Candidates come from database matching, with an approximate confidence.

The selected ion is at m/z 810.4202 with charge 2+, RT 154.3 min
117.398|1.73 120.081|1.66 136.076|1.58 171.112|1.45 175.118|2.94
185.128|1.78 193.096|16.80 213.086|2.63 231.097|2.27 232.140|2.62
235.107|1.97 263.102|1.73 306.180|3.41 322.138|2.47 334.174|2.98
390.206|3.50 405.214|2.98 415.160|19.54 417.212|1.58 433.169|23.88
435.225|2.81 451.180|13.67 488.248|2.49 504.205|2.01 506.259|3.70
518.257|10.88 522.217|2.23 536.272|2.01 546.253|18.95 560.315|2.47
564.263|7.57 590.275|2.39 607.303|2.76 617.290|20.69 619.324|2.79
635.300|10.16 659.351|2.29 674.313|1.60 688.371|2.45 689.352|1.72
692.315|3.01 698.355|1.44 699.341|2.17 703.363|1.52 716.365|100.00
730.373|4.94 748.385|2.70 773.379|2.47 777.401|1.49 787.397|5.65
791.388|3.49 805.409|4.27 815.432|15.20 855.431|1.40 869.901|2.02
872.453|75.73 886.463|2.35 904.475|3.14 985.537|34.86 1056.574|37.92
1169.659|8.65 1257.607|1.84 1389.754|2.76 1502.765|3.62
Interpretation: no confident match

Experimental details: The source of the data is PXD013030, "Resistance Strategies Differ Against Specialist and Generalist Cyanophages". Sample details: organism: Synechococcus; treatment: cyanophage infection. The peptides result from digestion with trypsin. MS2 spectra: HCD, acquired on Q Exactive.